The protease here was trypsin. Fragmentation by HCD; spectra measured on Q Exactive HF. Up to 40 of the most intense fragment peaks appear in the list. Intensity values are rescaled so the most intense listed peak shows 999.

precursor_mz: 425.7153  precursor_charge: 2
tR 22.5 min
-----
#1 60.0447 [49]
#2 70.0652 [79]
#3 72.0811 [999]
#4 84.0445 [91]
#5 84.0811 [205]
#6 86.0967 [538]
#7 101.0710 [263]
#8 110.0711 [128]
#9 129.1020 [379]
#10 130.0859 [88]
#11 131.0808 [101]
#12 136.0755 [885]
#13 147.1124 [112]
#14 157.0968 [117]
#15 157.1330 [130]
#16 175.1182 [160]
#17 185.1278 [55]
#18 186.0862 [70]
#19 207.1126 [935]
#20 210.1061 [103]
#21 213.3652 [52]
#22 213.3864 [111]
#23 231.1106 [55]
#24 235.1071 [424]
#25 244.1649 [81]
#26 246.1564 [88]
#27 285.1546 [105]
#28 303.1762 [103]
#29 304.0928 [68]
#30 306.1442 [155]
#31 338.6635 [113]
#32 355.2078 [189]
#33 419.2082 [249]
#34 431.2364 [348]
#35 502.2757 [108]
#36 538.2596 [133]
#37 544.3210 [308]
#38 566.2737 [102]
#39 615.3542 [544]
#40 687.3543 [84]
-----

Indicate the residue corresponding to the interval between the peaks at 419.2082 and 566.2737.
The residue matching the gap of 147.0655 is phenylalanine (F), residue mass 147.0684.

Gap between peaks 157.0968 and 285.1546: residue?
With a residue mass of 128.0586, glutamine (Q) matches the gap of 128.0578.

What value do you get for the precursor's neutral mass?
It is 849.416 Da, since (m/z − 1.00728) × 2 gives that value.

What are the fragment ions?
immonium P 70.0652
immonium V 72.0811
immonium Q-17 84.0445
immonium Q 101.0710
a2 129.1020
b2 157.0968
y1 175.1182
b3 285.1546
y3-64 355.2078
y3 419.2082
y4-64 502.2757
y4 566.2737
y6-64 687.3543

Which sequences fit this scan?
VGQFPM[Oxidation]R
Match probability: 95%
Further peaks fit a co-eluting peptide: AYAIQAGR, 2+, precursor 425.23. Ions: b2 235.1071, y3 303.1762, b3 306.1442, y4 431.2364, y5 544.3210, y6 615.3542